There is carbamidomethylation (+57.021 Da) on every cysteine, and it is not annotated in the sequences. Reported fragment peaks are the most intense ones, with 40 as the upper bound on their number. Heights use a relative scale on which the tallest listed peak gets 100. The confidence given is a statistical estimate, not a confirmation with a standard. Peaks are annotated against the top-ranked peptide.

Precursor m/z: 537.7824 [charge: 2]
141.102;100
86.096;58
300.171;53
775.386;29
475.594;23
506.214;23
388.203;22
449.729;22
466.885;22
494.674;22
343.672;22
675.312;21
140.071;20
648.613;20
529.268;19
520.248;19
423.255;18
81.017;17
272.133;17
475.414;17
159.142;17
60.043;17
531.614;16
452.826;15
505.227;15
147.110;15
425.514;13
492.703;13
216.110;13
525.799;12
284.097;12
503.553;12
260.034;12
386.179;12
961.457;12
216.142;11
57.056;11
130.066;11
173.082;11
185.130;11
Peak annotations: 147.110 [y1 +K] | 775.386 [y6] | 388.203 [y6(2+)] | 961.457 [y7 +W] | 300.171 [b2 +IW] | 529.268 [p-NH3(2+)] | 386.179 [internal-TFH] | 86.096 [immonium L/I]
Interpretation: IWTFHGWK (prob. 90%)
Chemical formula: C55H71N13O10 | Precursor error: +5.2 ppm | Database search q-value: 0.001 | Source protein: Respiratory nitrate reductase subunit alpha (narG, I3R9M9) | Taxon: Haloferax mediterranei | Order not shown by the fragments: T3-W7

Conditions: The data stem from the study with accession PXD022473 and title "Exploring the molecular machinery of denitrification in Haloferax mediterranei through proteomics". Taxon: Haloferax mediterranei ATCC 33500. Conditions of this sample: strain: R-4 (ATCC 33500); material: membrane fraction (detergent micelles); genotype: wild type; treatment: anaerobic with 50 mM nitrate (denitrifying); time: 6 days anaerobic incubation; medium: 20% salt water with 0.5% yeast extract; extract: Triton X-100 solubilised membrane proteins; method: reversed-phase peptide LC, positive ESI QTOF, Auto MS/MS. Peptides were produced with trypsin as the protease. Fragmentation | CID.